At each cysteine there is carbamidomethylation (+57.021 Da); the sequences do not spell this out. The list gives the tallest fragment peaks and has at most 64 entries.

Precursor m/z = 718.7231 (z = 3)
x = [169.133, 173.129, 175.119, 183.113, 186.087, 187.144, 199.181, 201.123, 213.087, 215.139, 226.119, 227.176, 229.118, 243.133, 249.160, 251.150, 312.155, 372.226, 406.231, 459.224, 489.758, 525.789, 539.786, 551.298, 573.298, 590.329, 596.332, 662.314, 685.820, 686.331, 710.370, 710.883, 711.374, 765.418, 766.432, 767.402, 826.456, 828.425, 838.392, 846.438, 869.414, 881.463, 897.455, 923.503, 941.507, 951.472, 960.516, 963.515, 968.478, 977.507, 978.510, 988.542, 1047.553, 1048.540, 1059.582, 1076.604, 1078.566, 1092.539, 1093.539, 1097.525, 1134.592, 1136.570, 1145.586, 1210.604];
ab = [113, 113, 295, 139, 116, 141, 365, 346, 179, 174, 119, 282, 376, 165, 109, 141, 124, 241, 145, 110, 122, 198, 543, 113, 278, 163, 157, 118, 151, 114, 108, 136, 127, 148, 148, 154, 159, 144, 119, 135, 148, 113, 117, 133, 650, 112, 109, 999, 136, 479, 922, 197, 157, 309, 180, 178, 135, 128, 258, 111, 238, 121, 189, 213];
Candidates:
#1 KANEQGVTLHLPVDFVTASK (0.90)
Modifications: none
Chemical formula: C96H156N26O30
Mass error: -0.3 ppm
Bond coverage: 6 of 19
Precursor neutral mass: 2153.147 Da
Identified fragments:
183.113,b2-NH3
312.155,PVD internal
406.231,y4
459.224,PVDF internal
539.786,b10^2
596.332,b11^2
767.402,y7
828.425,b8
923.503,b9-H2O
941.507,b9
963.515,y9
1059.582,y10-NH3
1076.604,y10
1078.566,b10

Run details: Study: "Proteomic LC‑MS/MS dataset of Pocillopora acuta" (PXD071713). Organism(s): Pocillopora acuta. Protein digestion was performed with trypsin. Instrument = Q Exactive HF; fragmentation = HCD.